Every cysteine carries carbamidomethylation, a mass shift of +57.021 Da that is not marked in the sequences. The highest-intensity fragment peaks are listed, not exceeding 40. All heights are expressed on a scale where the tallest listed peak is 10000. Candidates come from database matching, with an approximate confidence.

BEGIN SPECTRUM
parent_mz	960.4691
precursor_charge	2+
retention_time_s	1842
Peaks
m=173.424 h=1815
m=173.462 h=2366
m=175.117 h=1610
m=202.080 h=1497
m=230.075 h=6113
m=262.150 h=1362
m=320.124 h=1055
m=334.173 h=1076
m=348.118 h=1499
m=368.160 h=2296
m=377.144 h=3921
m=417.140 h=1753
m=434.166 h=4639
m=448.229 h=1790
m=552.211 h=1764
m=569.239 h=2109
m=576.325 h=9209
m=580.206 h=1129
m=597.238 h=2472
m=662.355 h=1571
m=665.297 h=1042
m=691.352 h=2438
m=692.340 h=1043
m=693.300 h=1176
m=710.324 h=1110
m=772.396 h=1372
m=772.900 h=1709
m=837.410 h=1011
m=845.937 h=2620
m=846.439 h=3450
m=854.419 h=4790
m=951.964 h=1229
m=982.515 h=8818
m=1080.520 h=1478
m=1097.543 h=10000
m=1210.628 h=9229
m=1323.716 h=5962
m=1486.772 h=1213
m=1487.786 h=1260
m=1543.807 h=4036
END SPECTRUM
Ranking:
- NDFGYLIDKYDKWSR (50%)
- NDFGYIIDKYDKWSR (50%)
These differ only by I and L, which have the same mass.
Measured neutral mass: 1918.924 Da
Peak annotations, assuming the first:
175.117,y(1)
202.080,a(2)
230.075,b(2)
262.150,y(2)
320.124,int. DFG
368.160,int. FGY
377.144,b(3)
417.140,b(4)-NH3
434.166,b(4)
448.229,y(3)
569.239,a(5)
576.325,y(4)
580.206,b(5)-NH3
597.238,b(5)
662.355,y(10)^2
691.352,y(5)
693.300,b(6)-NH3
710.324,b(6)
772.396,y(12)^2
772.900,y(12)^2+i
837.410,y(13)-NH3^2
845.937,y(13)^2
846.439,y(13)^2+i
854.419,y(6)
951.964,p-NH3^2
982.515,y(7)
1080.520,y(8)-NH3
1097.543,y(8)
1210.628,y(9)
1323.716,y(10)
1486.772,y(11)
1487.786,y(11)+i
1543.807,y(12)

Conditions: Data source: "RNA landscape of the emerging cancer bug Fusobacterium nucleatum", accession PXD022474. The sample derives from Fusobacterium nucleatum subsp. nucleatum ATCC 23726. Sample details: strain: ATCC 23726. The protein sample was treated with trypsin for digestion. Instrument: Orbitrap Fusion (fragmentation by HCD).